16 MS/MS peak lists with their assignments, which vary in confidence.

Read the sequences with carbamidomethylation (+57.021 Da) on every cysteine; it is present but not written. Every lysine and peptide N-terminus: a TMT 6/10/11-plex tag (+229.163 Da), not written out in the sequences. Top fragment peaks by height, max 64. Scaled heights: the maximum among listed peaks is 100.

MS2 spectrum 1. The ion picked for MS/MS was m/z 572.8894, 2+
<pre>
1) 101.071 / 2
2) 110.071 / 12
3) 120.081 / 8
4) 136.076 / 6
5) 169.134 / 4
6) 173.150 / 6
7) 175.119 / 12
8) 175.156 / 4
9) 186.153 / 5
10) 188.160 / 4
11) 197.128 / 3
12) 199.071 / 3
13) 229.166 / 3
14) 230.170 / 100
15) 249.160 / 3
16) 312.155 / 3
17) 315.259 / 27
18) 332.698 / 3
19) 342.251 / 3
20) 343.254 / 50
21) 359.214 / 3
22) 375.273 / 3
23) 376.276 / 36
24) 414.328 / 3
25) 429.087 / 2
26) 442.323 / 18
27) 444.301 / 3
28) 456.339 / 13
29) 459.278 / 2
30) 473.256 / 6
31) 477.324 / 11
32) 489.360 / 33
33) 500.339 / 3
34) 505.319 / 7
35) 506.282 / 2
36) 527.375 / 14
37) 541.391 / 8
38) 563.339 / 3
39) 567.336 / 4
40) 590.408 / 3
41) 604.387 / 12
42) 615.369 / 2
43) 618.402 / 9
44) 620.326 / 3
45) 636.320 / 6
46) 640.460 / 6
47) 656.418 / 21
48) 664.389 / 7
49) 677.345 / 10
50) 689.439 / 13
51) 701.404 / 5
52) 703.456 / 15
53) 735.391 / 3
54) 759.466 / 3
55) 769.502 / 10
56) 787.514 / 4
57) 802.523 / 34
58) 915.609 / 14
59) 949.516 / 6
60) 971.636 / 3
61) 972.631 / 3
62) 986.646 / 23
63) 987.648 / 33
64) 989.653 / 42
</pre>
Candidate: unassigned

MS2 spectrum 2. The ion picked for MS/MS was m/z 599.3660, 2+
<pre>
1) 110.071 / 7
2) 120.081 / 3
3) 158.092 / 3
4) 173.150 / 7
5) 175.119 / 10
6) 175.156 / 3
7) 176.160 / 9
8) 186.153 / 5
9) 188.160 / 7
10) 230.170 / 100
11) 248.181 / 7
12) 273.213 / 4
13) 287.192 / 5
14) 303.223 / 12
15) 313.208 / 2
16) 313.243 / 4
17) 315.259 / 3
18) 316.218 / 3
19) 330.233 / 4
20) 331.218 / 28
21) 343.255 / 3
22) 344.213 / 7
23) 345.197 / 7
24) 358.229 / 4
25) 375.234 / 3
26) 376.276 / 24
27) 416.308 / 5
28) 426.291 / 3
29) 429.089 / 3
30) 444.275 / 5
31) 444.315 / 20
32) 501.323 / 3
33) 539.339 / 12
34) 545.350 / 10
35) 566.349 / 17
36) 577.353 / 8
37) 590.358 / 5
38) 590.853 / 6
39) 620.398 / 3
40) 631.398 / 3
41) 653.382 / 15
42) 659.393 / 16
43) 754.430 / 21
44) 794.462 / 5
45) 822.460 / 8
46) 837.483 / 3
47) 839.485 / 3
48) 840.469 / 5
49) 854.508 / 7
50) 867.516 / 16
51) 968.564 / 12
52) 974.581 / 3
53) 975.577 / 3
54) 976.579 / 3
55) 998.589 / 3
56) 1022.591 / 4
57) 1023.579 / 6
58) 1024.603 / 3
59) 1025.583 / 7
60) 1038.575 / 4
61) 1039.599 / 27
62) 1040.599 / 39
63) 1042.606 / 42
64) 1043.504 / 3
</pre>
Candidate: GGRGGRPRR
Match probability: 30%
Next best: anything else 70%
Fragment assignments: 158.092 y1-NH3 | 175.119 y1 | 230.170 intact tag | 287.192 b1 | 313.208 y2-H2O | 316.218 a2 | 331.218 y2 | 344.213 b2 | 590.358 prec-H2O^2 | 590.853 prec-NH3^2 | 837.483 y7-NH3 | 854.508 y7 | 867.516 b7

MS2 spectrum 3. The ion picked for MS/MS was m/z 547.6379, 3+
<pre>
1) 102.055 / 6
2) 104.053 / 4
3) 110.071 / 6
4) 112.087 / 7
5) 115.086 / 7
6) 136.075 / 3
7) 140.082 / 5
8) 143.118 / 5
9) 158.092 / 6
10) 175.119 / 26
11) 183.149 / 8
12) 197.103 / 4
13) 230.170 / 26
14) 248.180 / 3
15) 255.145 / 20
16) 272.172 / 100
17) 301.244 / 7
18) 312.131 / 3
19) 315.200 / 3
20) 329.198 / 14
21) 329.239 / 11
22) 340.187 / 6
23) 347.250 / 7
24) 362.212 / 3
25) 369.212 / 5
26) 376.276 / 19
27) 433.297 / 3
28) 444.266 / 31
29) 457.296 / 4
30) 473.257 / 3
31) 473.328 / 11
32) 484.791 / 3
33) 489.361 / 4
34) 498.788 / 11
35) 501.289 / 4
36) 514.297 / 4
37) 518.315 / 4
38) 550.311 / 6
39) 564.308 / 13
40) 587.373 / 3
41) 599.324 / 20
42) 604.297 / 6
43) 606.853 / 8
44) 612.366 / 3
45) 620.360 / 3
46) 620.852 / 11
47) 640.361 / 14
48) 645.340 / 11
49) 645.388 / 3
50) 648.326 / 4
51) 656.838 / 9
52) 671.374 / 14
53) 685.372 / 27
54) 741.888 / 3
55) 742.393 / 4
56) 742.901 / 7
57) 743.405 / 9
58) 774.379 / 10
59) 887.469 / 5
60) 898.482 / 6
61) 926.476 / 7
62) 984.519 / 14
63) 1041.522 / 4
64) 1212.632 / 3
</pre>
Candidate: unassigned

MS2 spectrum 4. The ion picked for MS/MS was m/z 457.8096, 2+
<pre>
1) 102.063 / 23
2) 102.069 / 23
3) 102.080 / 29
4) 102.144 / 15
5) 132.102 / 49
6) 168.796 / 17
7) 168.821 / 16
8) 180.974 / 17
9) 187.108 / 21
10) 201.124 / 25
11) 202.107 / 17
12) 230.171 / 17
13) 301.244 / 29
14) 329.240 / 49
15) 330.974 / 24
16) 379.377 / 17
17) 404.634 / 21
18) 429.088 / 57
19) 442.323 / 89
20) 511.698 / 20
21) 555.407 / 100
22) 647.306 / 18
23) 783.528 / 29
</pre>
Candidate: none found

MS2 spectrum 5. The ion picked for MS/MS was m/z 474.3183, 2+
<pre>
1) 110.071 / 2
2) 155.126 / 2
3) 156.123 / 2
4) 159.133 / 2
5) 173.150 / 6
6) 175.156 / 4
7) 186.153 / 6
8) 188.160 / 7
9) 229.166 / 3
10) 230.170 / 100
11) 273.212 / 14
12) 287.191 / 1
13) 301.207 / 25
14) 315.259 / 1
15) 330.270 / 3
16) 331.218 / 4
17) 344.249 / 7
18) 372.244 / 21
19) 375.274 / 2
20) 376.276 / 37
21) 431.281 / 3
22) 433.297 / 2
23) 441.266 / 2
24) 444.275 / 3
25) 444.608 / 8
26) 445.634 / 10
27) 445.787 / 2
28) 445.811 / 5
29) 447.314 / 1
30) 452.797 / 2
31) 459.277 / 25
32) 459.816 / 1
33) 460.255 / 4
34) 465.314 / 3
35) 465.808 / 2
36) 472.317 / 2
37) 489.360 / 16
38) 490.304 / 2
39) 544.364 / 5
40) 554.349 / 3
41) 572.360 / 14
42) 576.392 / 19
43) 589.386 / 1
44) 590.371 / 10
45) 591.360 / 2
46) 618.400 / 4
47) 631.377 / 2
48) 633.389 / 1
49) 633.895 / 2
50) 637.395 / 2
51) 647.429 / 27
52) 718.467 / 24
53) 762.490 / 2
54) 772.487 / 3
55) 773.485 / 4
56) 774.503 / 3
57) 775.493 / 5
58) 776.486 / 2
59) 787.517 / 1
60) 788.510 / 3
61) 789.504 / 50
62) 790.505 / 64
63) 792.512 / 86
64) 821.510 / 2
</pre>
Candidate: unassigned

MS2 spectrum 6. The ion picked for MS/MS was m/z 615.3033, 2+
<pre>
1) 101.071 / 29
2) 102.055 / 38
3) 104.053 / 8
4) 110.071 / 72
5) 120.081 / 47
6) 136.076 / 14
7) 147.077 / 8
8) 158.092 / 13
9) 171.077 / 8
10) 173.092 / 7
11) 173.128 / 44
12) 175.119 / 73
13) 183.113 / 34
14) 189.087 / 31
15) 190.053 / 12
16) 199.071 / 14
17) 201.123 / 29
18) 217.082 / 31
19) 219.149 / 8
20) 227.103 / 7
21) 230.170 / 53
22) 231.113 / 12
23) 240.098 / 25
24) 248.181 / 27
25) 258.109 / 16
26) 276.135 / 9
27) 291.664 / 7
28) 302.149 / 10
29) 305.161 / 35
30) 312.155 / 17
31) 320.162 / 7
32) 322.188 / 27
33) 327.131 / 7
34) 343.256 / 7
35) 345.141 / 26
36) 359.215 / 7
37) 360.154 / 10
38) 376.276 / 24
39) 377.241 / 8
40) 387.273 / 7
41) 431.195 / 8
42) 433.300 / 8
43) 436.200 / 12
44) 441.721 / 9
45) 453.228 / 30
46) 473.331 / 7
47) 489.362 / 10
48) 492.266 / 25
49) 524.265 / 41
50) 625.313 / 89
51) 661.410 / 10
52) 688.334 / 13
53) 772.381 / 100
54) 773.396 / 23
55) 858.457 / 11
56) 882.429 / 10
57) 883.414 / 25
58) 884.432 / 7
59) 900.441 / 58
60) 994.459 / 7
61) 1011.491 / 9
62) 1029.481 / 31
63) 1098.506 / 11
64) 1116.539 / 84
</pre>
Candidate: none found

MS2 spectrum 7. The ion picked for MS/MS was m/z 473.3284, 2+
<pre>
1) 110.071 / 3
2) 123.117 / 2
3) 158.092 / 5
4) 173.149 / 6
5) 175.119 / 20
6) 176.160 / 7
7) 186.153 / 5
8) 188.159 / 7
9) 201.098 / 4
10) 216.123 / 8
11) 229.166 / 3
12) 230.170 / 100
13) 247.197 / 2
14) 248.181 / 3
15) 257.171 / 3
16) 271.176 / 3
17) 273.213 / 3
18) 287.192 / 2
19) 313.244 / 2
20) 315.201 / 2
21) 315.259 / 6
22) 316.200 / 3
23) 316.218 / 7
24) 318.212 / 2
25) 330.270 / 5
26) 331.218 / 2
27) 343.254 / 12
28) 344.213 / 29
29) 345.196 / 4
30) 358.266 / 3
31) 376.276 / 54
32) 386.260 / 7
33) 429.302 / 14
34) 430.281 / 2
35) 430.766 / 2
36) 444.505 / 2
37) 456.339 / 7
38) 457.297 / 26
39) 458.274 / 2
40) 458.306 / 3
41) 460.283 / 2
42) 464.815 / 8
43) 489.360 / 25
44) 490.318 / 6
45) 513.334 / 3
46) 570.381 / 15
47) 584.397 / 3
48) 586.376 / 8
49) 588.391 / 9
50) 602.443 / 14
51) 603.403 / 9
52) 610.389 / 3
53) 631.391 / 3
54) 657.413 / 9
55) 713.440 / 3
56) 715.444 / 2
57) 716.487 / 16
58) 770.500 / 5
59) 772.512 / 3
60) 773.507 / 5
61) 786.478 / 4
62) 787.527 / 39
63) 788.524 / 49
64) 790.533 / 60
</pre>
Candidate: no confident match

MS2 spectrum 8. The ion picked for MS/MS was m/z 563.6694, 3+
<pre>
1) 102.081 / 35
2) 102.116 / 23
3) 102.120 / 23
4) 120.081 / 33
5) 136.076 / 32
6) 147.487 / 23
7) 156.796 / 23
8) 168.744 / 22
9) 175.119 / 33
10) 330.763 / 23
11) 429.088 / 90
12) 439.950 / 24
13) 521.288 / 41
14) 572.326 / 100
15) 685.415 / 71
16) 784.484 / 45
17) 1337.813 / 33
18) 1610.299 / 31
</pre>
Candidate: DLNIVVVSVAGAFR
Match probability: 85%
Next best: anything else 15%
Explained intensity: 46% | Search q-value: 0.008
Fragment assignments: 120.081 Imm-F | 175.119 y1 | 521.288 y5 | 572.326 b3 | 685.415 b4 | 784.484 b5

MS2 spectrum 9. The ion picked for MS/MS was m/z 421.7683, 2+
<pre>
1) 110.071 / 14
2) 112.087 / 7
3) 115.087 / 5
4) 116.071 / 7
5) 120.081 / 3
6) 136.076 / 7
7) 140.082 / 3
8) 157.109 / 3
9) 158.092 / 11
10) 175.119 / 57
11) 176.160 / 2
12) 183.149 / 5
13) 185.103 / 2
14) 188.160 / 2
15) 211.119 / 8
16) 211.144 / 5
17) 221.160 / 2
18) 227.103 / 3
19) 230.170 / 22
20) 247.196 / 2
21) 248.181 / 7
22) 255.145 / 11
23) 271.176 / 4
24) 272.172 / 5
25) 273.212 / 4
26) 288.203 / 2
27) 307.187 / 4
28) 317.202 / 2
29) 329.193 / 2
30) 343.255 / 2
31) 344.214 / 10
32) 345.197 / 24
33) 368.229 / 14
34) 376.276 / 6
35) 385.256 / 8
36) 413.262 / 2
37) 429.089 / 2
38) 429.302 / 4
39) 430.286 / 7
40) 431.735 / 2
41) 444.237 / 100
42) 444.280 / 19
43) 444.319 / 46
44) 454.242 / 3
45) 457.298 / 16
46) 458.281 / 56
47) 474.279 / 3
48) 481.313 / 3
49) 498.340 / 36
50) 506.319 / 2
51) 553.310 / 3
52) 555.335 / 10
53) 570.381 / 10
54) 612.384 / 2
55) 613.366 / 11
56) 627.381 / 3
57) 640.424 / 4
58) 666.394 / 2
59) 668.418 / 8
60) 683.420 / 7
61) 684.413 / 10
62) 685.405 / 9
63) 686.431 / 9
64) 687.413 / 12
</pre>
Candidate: none found

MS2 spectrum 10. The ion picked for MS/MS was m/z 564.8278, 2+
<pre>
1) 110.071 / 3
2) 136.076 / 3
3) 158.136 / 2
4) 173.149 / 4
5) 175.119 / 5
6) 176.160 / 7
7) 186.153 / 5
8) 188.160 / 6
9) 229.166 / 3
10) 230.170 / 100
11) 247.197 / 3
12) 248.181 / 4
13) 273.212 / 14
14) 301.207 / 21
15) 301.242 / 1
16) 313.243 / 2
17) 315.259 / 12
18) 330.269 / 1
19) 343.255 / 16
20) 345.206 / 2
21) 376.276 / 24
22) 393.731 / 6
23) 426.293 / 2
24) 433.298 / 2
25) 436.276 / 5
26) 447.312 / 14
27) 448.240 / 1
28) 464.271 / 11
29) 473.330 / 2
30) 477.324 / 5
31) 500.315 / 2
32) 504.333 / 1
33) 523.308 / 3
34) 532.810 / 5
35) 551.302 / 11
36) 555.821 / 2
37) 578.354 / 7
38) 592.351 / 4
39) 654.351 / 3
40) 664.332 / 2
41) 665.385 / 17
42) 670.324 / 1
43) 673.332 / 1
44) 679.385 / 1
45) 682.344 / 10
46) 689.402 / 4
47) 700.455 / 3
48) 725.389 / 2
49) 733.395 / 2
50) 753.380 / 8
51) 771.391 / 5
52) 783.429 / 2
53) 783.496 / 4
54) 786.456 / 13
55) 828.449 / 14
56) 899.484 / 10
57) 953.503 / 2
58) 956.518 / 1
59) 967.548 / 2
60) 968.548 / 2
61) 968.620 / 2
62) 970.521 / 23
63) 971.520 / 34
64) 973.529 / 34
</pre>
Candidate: no reliable match

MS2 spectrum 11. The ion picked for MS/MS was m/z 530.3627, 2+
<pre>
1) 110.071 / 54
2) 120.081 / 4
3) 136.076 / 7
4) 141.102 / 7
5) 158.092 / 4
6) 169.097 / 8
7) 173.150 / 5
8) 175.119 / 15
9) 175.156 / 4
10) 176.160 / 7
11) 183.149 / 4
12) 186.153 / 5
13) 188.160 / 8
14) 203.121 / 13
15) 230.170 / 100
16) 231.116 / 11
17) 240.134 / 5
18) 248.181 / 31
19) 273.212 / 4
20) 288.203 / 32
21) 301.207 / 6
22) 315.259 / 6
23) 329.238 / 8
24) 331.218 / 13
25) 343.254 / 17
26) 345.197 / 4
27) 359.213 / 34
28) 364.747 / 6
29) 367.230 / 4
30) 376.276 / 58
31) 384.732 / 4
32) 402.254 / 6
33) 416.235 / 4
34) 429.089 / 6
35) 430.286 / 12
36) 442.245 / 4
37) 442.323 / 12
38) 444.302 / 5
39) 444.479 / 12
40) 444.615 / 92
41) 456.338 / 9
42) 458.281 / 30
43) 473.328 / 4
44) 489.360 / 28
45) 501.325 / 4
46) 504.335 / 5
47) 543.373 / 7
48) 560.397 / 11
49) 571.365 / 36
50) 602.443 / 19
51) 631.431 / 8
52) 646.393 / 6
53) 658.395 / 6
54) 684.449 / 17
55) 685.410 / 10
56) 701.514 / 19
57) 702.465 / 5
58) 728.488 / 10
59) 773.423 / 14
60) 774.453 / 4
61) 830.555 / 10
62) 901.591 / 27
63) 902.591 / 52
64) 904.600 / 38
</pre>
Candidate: no confident match

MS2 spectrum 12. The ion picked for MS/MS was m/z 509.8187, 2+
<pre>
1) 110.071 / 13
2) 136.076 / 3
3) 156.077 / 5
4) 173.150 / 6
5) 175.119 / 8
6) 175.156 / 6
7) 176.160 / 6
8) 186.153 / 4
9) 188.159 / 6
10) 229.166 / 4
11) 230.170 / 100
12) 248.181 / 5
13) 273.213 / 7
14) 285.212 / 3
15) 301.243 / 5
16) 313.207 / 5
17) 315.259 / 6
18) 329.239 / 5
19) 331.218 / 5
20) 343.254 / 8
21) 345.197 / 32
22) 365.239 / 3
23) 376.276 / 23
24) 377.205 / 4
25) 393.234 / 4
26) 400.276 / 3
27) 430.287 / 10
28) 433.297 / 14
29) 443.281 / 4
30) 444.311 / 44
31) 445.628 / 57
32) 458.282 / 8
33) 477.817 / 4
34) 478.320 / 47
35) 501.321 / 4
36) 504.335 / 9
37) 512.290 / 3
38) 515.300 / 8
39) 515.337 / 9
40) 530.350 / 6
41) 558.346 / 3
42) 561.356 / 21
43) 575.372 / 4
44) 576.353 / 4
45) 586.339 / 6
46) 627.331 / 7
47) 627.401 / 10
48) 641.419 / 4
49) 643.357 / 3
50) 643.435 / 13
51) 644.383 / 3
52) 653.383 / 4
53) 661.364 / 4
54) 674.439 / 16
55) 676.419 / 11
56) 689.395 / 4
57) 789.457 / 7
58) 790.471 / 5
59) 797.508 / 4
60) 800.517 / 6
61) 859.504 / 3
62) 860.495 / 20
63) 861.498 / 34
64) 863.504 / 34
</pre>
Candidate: not identified

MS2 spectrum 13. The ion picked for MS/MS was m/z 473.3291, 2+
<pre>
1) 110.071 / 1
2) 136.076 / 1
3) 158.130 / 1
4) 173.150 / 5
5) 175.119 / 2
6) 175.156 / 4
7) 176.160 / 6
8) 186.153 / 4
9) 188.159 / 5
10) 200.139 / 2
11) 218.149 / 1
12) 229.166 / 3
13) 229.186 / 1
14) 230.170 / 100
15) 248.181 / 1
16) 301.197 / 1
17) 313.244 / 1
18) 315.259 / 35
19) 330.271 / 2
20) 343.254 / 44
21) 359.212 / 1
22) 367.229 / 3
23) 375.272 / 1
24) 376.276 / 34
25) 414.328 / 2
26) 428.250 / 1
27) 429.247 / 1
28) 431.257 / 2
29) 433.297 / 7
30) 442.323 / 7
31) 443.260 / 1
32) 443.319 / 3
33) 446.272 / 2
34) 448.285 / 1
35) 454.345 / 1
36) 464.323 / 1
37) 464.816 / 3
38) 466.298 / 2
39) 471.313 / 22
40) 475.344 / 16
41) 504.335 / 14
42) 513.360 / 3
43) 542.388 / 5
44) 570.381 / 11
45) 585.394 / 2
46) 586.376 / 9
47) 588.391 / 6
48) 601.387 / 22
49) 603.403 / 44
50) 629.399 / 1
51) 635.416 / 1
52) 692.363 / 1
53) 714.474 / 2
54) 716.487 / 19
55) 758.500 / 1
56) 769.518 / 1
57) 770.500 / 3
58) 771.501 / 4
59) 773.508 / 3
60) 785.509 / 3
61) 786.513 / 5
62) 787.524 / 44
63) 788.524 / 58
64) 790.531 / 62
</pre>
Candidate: unknown

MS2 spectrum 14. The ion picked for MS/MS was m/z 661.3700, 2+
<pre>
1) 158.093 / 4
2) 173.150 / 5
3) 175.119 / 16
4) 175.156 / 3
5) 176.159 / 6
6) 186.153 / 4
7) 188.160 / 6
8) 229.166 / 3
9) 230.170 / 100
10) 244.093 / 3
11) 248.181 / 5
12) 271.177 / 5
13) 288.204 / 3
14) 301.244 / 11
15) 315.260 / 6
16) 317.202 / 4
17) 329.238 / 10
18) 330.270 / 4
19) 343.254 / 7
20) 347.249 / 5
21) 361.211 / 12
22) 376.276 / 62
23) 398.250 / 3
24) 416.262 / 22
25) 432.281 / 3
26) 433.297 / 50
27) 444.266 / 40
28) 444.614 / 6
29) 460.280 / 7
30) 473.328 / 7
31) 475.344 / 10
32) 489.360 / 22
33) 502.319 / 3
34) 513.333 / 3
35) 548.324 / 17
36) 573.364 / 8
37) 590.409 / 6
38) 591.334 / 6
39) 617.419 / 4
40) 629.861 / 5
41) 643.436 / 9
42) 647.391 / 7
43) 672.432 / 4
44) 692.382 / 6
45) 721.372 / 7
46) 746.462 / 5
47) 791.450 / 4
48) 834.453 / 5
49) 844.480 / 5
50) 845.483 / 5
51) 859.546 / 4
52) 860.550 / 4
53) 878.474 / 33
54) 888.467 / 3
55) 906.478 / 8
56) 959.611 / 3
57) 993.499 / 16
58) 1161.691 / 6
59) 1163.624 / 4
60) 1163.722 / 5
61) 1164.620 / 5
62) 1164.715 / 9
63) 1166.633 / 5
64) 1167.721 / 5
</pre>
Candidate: none found

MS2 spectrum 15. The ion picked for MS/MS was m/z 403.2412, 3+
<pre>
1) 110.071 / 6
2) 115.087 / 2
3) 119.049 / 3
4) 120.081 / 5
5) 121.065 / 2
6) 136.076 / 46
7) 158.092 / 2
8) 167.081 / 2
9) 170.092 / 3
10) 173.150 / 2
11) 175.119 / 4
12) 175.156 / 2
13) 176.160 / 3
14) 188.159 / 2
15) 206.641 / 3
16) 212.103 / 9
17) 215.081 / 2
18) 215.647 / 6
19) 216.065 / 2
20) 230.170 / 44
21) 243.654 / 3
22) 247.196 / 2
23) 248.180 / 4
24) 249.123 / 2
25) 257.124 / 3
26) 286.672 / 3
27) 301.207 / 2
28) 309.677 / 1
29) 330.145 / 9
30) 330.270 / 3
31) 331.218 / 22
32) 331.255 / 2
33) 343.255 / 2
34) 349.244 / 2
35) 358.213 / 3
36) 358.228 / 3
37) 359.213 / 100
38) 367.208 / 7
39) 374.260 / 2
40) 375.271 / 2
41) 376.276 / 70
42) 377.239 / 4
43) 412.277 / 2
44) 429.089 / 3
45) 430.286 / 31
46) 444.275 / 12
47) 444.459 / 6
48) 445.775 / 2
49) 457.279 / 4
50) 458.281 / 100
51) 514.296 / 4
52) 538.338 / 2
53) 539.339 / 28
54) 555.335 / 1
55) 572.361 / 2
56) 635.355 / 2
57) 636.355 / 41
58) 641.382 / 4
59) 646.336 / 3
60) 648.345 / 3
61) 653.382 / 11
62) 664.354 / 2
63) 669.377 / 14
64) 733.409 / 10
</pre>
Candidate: unknown

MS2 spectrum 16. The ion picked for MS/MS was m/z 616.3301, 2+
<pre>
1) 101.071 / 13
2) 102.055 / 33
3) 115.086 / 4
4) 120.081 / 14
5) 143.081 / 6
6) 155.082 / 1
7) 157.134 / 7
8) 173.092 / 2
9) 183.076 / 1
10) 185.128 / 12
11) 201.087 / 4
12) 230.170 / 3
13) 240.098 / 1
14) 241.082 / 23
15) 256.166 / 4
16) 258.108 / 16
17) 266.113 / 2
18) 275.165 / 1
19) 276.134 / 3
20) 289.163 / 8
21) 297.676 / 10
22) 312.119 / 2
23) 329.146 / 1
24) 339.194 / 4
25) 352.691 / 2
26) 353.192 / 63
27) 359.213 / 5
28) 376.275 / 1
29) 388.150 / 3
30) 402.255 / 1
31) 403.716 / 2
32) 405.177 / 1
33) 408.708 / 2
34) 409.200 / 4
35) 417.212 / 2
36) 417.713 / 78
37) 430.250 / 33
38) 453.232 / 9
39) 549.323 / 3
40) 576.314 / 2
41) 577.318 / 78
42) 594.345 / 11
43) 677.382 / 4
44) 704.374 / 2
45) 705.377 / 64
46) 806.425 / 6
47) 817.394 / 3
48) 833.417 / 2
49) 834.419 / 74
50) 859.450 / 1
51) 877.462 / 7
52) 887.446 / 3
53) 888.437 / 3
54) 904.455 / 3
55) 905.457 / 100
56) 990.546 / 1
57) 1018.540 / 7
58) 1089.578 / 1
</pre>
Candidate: unidentified

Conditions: The analysed material came from Rattus norvegicus. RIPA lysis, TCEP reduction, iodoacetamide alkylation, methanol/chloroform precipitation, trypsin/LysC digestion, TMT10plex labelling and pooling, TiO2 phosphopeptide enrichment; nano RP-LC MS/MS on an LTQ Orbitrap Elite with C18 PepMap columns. Digestion enzyme: trypsin. MS/MS acquired on LTQ Orbitrap Elite.